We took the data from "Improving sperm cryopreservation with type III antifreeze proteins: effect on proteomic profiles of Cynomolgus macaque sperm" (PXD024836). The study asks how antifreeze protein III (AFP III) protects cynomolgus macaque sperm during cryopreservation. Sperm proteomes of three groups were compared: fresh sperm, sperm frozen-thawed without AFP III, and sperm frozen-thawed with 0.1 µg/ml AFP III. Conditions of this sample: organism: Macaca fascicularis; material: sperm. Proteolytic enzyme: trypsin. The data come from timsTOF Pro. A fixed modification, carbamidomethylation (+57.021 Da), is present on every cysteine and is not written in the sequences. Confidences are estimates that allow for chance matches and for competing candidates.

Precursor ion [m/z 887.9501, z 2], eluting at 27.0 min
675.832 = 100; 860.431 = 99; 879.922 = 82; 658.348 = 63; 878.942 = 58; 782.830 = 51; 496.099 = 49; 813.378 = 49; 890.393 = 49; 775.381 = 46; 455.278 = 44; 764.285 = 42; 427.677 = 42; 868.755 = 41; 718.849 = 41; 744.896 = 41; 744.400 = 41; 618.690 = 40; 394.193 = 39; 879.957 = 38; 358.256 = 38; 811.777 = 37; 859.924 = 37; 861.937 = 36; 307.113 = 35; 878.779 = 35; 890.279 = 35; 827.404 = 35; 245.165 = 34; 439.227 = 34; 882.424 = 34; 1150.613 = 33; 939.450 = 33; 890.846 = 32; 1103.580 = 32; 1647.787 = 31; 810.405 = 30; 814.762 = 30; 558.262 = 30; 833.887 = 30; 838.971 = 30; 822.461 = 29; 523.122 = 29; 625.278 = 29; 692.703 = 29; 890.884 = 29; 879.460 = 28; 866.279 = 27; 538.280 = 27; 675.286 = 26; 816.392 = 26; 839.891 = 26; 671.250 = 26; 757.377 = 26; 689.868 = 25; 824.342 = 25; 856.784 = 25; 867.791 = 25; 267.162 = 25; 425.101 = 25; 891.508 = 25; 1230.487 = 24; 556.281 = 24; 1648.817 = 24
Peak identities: 439.23 (y3 +TYR), 718.85 (y12^2), 775.38 (y13^2 +I), 1150.61 (b10), 538.28 (b5-NH3), 878.94 (parent-H2O^2), 879.46 (parent-NH3^2), 879.96 (parent-NH3^2 M+1)
Best candidate: KPISELLMHTGETYR (90%)
Modified residues: none
Theoretical neutral mass: 1773.9084 Da
Precursor mass error: -12.8 ppm
Neutral mass: 1773.886 Da
Order taken from the database: K1-P2, S4-T10, G11-E12, T13-R15